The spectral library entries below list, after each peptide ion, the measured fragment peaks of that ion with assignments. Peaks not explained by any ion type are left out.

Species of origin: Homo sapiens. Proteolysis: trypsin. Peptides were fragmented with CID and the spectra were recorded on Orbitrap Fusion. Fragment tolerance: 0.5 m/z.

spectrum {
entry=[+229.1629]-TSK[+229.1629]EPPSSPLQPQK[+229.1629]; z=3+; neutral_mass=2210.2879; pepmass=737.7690
# m/e|height|ion
376.25|10|y1
452.89|37|b4 2+
470.46|5|y6 2+
501.24|7|b5 2+
504.20|4|y2
593.56|13|b7 2+
601.41|81|y3
602.36|24|y3 isotope
628.04|13|b8-H2O 2+ or y13 3+
636.95|23|b8 2+
654.50|20|y10 2+
685.42|6|b9 2+
729.49|6|y4
732.06|9|parent-H2O 3+
741.85|5|b10 2+
806.23|100|b11 2+
904.60|17|b4
905.47|8|b4 isotope
939.56|11|y6
940.76|8|y6 isotope
1272.74|7|b8
1307.76|10|y10
1308.75|5|y10 isotope
}
Estimated confidence: 0.99

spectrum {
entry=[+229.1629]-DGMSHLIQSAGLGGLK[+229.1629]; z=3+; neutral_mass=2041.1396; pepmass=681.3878
# m/e|height|ion
376.26|55|y1
435.85|33|b6 2+
489.44|20|y2
492.30|35|b7 2+
546.39|42|y3
556.45|28|b8 2+
600.02|22|b9 2+
603.47|100|y4
604.36|22|y4 isotope
626.54|46|b10-H2O 2+
635.37|24|b10 2+
664.08|93|b11 2+
675.54|22|parent-H2O 3+
716.45|14|y5
720.60|75|b12 2+
749.01|93|b13 2+
757.51|26|b5
773.53|30|y6
774.51|19|y6 isotope
777.58|54|b14 2+
834.16|38|b15 2+
931.56|19|y8
}
Estimated confidence: 0.99

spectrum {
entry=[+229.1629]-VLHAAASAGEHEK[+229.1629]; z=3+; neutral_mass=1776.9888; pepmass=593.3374
# m/e|height|ion
321.63|27|y3 2+
361.11|21|b5 2+
376.20|57|y1
396.76|36|b6 2+
431.38|31|b7-H2O 2+
466.58|23|b8-H2O 2+
504.27|39|b9 2+
505.41|65|y2
555.87|24|y9-H2O 2+
568.90|64|b10 2+
587.38|100|parent-H2O 3+
642.39|34|y3
701.81|22|b12 2+
810.33|22|y5-H2O
828.46|24|y5
}
Estimated confidence: 0.99